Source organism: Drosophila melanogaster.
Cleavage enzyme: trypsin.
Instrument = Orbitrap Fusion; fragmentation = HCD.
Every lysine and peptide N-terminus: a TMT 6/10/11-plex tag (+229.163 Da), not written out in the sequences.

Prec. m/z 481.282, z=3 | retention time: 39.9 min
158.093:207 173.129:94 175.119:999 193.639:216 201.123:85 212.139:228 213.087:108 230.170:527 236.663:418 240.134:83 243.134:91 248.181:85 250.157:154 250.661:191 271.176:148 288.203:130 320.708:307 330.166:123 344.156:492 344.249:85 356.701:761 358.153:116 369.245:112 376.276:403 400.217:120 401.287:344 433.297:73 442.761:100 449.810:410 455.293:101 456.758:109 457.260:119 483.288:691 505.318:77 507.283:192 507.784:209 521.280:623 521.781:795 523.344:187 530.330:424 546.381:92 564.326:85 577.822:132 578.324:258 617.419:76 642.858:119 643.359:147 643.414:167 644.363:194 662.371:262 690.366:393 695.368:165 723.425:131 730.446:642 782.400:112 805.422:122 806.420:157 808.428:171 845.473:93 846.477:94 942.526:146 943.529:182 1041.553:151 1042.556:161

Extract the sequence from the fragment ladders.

For precursor m/z 481.282 and charge 3+: neutral mass 1440.824 Da.

From the C-terminus, the y series, with water plus one proton (19.018) as its origin:
y1 175.119: +156.101 = R
y2 288.203: +113.084 = L/I
y3 401.287: +113.084 = L/I
y4 530.330: +129.043 = E
y5 643.414: +113.084 = L/I
y6 730.446: +87.032 = S
y7 845.473: +115.027 = D
y8 942.526: +97.053 = P
From: last y ion; to: whole peptide (MH+); difference: 499.31 = a mass that would fit N + R, after taking off the terminal +229.16

Combined: <gap 499.31>PDSLELLR. These steps give only the mass of each gap. L stands for leucine or isoleucine, which have the same mass.

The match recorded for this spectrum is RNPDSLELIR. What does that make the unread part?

The gap of 499.31 is (+229.16)-RN, calculated 499.307.
Total: 1440.825 Da calculated, 1440.824 Da from the precursor.

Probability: 0.99
Peaks accounted for: 158.093: y1-NH3, 173.129: internal SL-CO, 175.119: y1, 193.639: b1(2+), 201.123: internal SL, 213.087: internal PD, 230.170: cleaved tag, 243.134: internal LE, 250.661: b2(2+), 271.176: y2-NH3, 288.203: y2, 330.166: internal SLE, 356.701: b4(2+), 400.217: b5(2+), 401.287: y3, 456.758: b6(2+), 457.260: b6(2+)+i, 483.288: b2-NH3, 521.280: b7(2+), 521.781: b7(2+)+i, 530.330: y4, 577.822: b8(2+), 643.414: y5, 695.368: b4-NH3, 730.446: y6, 782.400: b5-NH3, 845.473: y7, 846.477: y7+i, 942.526: y8, 1041.553: b7, 1042.556: b7+i